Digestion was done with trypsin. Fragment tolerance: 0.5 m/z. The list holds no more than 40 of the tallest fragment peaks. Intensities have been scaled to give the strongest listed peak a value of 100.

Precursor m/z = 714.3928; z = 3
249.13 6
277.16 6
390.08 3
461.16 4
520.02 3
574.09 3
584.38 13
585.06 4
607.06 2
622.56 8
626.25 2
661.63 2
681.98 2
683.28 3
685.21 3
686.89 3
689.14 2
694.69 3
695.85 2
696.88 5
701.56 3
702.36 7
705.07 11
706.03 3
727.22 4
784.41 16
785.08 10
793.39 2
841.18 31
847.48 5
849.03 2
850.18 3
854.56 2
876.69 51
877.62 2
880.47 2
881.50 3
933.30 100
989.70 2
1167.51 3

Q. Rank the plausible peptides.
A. YLIAIDSDLVSTHQVELPK (strong)

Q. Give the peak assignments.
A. 277.16 = b2, 390.08 = b3, 461.16 = b4, 574.09 = b5, 584.38 = y16³⁺, 585.06 = y5, 622.56 = y17³⁺, 683.28 = y12²⁺, 689.14 = b6, 784.41 = y14²⁺, 841.18 = y15²⁺, 850.18 = y7, 876.69 = y16²⁺, 933.30 = y17²⁺

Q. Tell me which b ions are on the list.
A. b2, b3, b4, b5 and b6.

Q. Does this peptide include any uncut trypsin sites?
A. Missed cleavages: none.